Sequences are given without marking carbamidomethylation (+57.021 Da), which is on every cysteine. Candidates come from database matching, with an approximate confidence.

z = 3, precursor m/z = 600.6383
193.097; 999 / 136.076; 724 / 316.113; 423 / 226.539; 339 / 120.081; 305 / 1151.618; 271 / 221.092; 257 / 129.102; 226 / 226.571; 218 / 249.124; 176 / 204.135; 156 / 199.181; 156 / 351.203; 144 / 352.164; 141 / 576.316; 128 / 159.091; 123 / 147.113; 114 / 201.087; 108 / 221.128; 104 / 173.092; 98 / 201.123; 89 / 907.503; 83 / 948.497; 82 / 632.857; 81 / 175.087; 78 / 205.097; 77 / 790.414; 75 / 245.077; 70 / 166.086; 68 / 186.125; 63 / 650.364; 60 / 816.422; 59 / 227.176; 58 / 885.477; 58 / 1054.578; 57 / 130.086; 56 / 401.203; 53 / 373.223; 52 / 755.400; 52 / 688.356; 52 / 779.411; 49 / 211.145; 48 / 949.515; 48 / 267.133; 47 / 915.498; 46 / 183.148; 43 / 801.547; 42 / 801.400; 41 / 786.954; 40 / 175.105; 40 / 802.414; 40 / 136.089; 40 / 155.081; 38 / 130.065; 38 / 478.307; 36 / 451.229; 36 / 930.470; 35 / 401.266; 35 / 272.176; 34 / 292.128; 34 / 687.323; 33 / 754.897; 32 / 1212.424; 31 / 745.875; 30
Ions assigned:
- imm. F, 120.08
- y(1)-H2O, 129.10
- y(1)-NH3, 130.09
- imm. Y, 136.08
- y(1), 147.11
- imm. W, 159.09
- AE-CO internal, 173.09
- LP-CO internal, 183.15
- y(2)-H2O, 186.13
- a(2), 193.10
- AE internal, 201.09
- y(2), 204.14
- FG internal, 205.10
- LP internal, 211.15
- b(2), 221.09
- ED internal, 245.08
- b(3), 292.13
- AED internal, 316.11
- y(3), 351.20
- PFK internal, 373.22
- y(9)^2, 576.32
- y(10)^2, 632.86
- y(5), 650.36
- y(12)^2, 754.90
- y(12)^2+i, 755.40
- y(6), 779.41
- y(13)^2, 790.41
- y(7), 907.50
- y(8), 1054.58
- y(9), 1151.62
First choice: GYAEDLPFKEWLFGK
Estimated confidence: 0.99
Precursor error: +0.0 ppm | Backbone bonds with an ion: 11 of 14 | Protein match: Cytosine deaminase-like metal-dependent hydrolase (Ferpe_0759, H9UBI4) | Position in protein: 67-81 | Observed mass: 1798.893 Da

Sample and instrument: The sample was taken from Fervidobacterium pennivorans DSM 9078. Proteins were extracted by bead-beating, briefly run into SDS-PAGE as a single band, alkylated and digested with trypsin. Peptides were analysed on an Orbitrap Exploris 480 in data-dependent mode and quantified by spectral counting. Experimental condition: strain: DSM 9078; genome: CP003260. Digestion: trypsin. Acquired on Orbitrap Exploris 480.